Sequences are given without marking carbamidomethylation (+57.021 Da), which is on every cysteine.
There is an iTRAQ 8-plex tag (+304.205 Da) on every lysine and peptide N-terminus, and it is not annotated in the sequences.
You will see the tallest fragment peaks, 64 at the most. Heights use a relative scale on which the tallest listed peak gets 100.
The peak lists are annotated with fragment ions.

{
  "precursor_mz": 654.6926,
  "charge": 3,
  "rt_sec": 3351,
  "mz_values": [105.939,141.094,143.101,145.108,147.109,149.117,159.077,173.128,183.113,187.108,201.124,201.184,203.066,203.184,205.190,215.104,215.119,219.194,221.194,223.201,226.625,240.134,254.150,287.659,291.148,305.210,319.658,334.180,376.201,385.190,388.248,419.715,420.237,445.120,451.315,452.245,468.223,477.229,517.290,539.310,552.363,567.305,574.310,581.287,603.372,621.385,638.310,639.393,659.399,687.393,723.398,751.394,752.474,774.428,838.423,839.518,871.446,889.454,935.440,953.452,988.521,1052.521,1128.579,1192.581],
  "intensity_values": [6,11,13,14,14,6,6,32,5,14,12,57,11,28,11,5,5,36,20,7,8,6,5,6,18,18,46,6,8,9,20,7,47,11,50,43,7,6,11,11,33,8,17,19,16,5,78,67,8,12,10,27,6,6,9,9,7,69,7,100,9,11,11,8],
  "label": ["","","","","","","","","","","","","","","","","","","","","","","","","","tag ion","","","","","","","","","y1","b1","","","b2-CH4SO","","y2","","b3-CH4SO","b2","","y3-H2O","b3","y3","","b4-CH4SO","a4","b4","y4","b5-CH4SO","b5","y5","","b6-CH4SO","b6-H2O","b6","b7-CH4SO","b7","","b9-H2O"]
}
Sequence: M[Oxidation]EGLSDVASISTK
Reliability: almost certain
Molecular formula: C69[13C]14H144N20[15N]2O29S
Error: -2.1 ppm
Bond coverage: 12 of 12
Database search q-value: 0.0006

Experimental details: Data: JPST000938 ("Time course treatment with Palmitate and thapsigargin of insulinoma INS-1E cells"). The origin of the sample is Rattus rattus. Experimental condition: material: INS-1E insulinoma cells; strain: INS-1E. Enzymatic digestion was performed using trypsin. Instrument: LTQ Orbitrap Velos (fragmentation by HCD).